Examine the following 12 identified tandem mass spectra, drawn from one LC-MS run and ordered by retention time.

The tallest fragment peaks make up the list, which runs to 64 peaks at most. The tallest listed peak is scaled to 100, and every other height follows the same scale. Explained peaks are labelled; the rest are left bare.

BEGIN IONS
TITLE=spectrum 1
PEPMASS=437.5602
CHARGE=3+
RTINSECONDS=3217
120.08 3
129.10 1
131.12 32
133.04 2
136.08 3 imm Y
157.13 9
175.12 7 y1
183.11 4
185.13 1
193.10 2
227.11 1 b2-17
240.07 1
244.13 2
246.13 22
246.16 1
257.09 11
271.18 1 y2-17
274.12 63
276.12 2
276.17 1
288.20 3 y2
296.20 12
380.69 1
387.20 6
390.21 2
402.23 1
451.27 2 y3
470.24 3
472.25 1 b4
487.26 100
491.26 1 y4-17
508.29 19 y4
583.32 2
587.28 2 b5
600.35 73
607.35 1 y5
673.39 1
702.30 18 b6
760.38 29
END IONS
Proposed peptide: SRVEDDVGYLR at M+2
Confidence: 90%
Close rivals: -
Mods: none
Molecular formula: C55H89N17O20
Matched intensity: 13%
Cleavages seen: 7 of 10

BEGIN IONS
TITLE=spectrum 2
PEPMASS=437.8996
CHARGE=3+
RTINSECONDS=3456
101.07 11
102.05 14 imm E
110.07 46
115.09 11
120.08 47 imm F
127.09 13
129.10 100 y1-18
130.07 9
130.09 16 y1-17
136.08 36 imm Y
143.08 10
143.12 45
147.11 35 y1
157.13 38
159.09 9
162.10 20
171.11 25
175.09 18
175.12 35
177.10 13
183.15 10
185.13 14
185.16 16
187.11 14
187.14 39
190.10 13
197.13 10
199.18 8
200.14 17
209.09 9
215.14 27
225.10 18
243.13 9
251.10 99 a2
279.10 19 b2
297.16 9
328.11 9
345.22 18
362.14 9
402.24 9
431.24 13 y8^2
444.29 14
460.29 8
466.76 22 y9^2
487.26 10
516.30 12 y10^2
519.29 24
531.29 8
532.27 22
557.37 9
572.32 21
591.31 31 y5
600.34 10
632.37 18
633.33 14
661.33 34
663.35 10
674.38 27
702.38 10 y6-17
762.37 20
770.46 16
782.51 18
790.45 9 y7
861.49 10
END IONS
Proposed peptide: DYVAAAKPAFEK at M+2
Confidence: 99%
Close rivals: -
Mods: none
Molecular formula: C61H92N14O18
Matched intensity: 35%
Cleavages seen: 6 of 11

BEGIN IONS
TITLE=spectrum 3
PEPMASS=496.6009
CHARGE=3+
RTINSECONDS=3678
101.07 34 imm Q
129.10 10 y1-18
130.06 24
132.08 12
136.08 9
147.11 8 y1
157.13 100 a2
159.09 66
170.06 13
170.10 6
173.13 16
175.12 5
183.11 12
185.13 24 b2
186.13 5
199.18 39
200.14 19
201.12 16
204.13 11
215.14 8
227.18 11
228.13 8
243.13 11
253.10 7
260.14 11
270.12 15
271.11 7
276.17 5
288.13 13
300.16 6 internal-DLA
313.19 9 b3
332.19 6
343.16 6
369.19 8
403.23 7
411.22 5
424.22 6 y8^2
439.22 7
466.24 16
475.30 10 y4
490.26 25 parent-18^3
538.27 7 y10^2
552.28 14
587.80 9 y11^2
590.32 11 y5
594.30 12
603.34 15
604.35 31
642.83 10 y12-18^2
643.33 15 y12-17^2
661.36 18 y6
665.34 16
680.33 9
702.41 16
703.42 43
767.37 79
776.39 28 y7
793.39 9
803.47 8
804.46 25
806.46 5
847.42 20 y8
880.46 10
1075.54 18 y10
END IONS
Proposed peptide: AIQVDLADADATRK at M+1
Confidence: 99%
Close rivals: -
Mods: none
Molecular formula: C62H107N19O23
Matched intensity: 35%
Cleavages seen: 9 of 13
Taxon: Rhizobium johnstonii

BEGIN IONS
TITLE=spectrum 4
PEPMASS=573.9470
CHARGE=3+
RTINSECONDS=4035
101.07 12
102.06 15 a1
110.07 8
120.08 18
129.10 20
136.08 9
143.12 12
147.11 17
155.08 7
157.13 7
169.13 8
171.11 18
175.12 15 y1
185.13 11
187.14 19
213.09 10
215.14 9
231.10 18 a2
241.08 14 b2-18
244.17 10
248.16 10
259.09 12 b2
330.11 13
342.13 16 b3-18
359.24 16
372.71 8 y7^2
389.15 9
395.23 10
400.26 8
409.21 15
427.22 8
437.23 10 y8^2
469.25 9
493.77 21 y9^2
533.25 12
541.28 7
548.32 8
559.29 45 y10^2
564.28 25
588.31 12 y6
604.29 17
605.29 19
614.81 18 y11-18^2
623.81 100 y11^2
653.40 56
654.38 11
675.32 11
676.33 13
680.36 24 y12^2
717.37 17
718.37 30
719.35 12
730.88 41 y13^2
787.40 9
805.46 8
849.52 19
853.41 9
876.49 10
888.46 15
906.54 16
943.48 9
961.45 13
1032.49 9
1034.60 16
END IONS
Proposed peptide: EETIEMLERPSATGR at M+1
Confidence: 90%
Close rivals: -
Mods: none
Molecular formula: C70H119N21O27S
Matched intensity: 36%
Cleavages seen: 9 of 14

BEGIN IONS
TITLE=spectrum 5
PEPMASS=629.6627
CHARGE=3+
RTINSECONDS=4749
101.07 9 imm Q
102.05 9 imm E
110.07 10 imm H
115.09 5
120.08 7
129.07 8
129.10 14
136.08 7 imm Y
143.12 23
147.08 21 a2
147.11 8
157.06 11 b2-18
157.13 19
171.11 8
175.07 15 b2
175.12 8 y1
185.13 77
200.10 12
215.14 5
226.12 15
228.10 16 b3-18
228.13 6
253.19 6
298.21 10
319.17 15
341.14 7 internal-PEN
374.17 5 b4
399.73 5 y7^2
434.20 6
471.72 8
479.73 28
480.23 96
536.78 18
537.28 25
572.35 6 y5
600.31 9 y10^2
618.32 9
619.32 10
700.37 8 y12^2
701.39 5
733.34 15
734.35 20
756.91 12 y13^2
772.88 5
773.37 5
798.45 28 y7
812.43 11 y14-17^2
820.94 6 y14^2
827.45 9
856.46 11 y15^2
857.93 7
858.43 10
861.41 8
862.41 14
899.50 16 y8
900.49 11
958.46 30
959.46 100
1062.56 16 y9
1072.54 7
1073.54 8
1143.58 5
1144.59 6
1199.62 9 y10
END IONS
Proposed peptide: SSAQITVHYTPENLIGR at M+1
Confidence: 99%
Close rivals: -
Mods: none
Molecular formula: C82H132N24O27
Matched intensity: 27%
Cleavages seen: 10 of 16

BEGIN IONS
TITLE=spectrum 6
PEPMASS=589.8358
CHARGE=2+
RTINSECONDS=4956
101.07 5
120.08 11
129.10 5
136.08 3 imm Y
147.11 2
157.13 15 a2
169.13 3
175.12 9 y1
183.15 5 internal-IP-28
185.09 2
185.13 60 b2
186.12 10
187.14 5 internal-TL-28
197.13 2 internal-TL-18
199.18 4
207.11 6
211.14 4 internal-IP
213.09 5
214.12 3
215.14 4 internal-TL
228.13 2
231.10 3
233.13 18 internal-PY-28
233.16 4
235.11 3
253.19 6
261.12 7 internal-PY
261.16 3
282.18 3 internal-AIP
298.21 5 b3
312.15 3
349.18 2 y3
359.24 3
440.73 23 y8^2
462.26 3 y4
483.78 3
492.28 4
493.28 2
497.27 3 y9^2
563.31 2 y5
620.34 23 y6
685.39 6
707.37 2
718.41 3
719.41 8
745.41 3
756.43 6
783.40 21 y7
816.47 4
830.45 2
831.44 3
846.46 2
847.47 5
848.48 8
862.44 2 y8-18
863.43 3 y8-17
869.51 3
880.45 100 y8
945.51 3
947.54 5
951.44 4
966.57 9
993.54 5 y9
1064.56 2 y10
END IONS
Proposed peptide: IAIPYGTLSSR at M+1
Confidence: 99%
Close rivals: -
Mods: none
Molecular formula: C53H88N14O16
Matched intensity: 66%
Cleavages seen: 9 of 10

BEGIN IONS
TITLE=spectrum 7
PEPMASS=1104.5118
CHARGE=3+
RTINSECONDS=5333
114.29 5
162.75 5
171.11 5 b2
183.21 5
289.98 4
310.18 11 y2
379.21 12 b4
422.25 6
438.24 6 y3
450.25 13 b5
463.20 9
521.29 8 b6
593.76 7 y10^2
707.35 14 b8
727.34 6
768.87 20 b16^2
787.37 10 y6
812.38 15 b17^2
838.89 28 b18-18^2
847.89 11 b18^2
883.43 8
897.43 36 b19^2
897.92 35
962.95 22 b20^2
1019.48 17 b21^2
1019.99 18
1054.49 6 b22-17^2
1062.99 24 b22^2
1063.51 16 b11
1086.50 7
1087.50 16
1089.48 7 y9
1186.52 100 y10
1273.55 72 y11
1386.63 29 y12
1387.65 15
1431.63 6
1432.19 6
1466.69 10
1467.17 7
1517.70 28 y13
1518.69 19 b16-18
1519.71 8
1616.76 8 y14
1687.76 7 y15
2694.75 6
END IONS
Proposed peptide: AVAHAAADAERDESAASAVMLSPAC(cam)ASFDQYK at M+1
Confidence: 99%
Close rivals: -
Mods: carbamidomethylation on C25
Molecular formula: C139H216N40O50S2
Matched intensity: 75%
Cleavages seen: 17 of 31

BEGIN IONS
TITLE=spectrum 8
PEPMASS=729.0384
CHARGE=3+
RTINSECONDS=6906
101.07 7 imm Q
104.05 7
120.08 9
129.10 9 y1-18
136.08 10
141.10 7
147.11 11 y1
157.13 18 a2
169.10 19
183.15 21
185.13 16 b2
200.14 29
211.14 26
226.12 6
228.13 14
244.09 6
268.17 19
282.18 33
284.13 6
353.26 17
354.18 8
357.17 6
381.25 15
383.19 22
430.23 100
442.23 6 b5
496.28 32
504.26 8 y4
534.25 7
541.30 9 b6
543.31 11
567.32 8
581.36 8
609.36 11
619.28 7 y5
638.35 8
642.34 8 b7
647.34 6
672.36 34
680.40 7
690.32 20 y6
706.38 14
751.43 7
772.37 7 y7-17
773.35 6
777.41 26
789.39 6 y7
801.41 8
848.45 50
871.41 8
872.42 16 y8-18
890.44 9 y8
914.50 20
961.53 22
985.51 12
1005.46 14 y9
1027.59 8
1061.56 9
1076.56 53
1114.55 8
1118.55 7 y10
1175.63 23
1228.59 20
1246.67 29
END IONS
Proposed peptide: ALAGEVTPQQALDTVADGWNK at M+1
Confidence: 95%
Close rivals: -
Mods: none
Molecular formula: C95H150N26O33
Matched intensity: 18%
Cleavages seen: 12 of 20

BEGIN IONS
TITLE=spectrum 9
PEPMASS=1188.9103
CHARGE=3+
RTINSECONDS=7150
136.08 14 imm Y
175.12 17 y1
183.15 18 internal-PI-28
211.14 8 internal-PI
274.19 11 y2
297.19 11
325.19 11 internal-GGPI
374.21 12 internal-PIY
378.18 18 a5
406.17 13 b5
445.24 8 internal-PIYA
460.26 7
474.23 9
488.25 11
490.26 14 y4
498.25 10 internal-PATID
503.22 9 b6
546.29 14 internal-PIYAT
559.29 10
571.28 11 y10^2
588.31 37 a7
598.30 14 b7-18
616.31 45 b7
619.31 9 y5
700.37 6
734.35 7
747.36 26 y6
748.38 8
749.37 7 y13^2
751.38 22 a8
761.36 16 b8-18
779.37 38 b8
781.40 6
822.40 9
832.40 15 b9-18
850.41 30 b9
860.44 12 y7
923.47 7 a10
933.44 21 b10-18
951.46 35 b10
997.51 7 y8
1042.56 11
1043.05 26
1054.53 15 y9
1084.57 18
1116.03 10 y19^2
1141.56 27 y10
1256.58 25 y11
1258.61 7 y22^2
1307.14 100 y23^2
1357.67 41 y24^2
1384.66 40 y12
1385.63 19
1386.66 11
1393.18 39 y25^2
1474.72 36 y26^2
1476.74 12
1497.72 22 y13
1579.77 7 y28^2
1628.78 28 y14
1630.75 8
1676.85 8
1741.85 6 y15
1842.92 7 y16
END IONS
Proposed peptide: AGYGGPIYATPATIDLC(cam)TIMLQDSGHIQESEVR at M+1
Confidence: 99%
Close rivals: -
Mods: carbamidomethylation on C17
Molecular formula: C154H243N41O52S2
Matched intensity: 82%
Cleavages seen: 23 of 32

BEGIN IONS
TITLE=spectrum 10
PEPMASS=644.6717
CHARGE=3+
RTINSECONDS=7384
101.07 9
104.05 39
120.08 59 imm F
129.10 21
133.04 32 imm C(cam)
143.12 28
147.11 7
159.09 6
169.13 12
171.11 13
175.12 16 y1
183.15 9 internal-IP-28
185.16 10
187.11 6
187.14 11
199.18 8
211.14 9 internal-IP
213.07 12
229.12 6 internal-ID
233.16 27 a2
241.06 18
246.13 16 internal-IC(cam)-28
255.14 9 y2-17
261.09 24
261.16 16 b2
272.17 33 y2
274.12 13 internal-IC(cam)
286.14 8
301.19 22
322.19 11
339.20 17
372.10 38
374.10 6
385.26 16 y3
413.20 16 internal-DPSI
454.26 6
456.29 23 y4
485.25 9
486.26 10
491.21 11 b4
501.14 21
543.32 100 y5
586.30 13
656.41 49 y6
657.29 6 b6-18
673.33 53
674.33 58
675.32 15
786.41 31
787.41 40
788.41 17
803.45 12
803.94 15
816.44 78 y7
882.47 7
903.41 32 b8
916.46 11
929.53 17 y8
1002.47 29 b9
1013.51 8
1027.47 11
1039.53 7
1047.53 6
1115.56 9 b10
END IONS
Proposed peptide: LFDDPSIDVIC(cam)ISAIPR at M+1
Confidence: 99%
Close rivals: -
Mods: carbamidomethylation on C11
Molecular formula: C86H139N21O27S
Matched intensity: 48%
Cleavages seen: 11 of 16

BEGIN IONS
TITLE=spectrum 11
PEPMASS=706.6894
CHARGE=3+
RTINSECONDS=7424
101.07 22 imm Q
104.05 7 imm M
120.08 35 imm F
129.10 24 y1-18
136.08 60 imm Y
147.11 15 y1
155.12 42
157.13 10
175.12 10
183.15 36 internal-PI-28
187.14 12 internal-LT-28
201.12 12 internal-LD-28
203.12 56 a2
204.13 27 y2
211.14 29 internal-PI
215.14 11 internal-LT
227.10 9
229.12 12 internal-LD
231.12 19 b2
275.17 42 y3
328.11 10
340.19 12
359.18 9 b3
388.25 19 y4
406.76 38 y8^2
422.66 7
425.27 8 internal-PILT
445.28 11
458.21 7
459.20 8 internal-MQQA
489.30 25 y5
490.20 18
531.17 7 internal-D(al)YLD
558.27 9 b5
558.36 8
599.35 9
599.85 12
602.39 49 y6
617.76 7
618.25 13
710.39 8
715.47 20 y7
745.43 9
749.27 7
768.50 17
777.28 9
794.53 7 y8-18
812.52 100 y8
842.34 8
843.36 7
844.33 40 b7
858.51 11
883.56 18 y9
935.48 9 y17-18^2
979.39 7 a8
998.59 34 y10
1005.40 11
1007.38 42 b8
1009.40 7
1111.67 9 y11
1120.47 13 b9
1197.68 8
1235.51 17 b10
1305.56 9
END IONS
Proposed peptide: VMQQAFDYLDAPILTIAGK, carrying an aluminium ion in place of three protons (+23.958 Da) at an undetermined site
Confidence: 90%
Close rivals: -

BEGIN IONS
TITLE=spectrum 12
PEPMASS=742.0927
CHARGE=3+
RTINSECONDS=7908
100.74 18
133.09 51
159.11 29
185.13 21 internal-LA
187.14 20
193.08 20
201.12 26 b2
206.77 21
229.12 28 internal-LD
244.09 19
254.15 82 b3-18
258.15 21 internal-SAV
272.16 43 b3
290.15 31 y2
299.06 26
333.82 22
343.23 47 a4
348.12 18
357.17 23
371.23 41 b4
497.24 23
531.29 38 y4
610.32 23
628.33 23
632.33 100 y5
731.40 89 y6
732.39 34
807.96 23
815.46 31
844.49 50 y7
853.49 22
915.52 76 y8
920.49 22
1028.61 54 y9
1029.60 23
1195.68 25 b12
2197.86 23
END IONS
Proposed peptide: LSAVPTPVSETILALVTQLDR at M+1
Confidence: 99%
Close rivals: -
Mods: none
Molecular formula: C99H171N25O32
Matched intensity: 60%
Cleavages seen: 10 of 20

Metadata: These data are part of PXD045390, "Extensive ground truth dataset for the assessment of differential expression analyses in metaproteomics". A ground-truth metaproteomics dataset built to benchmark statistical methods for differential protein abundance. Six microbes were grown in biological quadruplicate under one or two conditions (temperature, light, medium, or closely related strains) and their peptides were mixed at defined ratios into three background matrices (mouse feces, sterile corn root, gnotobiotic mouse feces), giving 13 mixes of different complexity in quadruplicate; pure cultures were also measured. The proteins underwent trypsin digestion. The measurements used Orbitrap Exploris 480 as the mass spectrometer and HCD for fragmentation.